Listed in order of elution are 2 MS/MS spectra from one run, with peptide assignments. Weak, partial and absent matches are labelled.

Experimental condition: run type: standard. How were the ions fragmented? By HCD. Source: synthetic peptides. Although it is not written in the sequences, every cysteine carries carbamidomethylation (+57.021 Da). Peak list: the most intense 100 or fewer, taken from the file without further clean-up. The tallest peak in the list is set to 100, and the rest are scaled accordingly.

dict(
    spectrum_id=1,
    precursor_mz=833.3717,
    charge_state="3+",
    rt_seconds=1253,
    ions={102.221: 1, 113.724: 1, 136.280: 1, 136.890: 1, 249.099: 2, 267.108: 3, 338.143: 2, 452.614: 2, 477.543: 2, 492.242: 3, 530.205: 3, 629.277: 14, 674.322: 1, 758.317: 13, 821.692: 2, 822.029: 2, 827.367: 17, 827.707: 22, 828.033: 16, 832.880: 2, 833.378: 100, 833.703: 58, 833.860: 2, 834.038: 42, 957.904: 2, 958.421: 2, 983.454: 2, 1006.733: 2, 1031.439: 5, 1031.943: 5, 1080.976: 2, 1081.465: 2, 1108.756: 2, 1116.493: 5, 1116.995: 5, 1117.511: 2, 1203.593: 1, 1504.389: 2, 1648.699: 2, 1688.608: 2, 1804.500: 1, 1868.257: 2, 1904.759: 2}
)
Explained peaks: 983.454 = y(9), 492.242 = y(9)++, 957.904 = y(17)++, 1031.439 = y(18)++ +F, 1080.976 = y(19)++ +V, 1116.493 = y(20)++ +A, 267.108 = b(2) +EH, 338.143 = b(3) +A, 758.317 = b(13)++, 249.099 = b(2)-H2O, 827.367 = p-H2O+++, 827.707 = p-H2O+++ M+1, 1031.943 = y(18)++ M+1, 1116.995 = y(20)++ M+1
Best candidate: EHAVFTSNQEEQDPANHTCGVK 60%

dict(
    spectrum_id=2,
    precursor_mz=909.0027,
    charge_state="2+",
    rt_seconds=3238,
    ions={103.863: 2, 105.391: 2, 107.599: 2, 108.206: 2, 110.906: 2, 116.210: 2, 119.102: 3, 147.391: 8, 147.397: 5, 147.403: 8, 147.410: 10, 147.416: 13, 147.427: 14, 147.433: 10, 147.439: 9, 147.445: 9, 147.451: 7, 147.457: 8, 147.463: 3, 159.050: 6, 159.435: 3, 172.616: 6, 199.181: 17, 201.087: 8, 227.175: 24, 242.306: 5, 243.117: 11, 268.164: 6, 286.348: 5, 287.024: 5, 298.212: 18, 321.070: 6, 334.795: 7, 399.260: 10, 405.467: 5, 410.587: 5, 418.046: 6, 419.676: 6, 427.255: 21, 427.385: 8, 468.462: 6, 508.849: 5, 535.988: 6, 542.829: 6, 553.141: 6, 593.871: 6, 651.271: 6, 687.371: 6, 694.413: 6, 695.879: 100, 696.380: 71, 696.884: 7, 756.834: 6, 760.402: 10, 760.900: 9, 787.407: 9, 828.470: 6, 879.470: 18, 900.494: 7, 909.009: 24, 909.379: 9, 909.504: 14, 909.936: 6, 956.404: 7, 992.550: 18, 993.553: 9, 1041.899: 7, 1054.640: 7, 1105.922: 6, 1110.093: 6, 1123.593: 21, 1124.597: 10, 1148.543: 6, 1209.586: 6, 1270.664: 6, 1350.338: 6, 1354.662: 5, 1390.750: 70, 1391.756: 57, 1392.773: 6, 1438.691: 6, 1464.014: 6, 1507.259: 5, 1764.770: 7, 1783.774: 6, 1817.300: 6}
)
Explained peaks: 879.470 = y(8), 992.550 = y(9) +L, 1123.593 = y(10) +M, 1390.750 = y(13) +PGL, 695.879 = y(13)++, 760.402 = y(14)++ +E, 227.175 = b(2) +LI, 298.212 = b(3) +A, 427.255 = b(4) +E, 694.413 = b(7) +PGL, 687.371 = y(13)-NH3++, 787.407 = y(15)-NH3++, 199.181 = a(2), 399.260 = a(4), 900.494 = p-NH3++, 201.087 = AE internal, 268.164 = PGL internal, 696.380 = y(13)++ M+1, 696.884 = y(13)++ M+2, 760.900 = y(14)++ M+1, 993.553 = y(9) M+1, 1124.597 = y(10) M+1, 1391.756 = y(13) M+1
Best candidate: LIAEPGLMLNFSATALR 90%
Formula: C82H137N21O23S
Calculated monoisotopic mass: 1815.9917 Da
Error: -0.5 ppm